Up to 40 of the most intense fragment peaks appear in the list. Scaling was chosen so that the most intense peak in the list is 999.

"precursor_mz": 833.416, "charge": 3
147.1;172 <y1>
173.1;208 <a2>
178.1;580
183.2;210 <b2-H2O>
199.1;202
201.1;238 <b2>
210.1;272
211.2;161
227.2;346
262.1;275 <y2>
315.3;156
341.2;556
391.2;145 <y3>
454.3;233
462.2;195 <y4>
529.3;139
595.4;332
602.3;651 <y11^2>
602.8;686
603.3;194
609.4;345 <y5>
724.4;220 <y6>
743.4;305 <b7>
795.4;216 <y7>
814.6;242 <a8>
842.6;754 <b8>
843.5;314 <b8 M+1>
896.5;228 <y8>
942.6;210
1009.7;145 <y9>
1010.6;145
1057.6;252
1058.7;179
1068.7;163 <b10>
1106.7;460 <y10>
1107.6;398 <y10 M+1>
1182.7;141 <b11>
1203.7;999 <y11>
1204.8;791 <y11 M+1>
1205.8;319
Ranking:
#1 AEIDKDAVPENLPPLTADFAEDK, 0.99
Modified residues: none
Bond coverage: 16 of 22
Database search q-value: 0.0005
Neutral mass: 2497.226 Da
Residues whose order the peaks leave open: A1-E2, I3-A7, P9-E10

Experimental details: The digest was prepared with trypsin. Fragmentation | HCD. The fragment scans are low resolution (about ±0.5 m/z).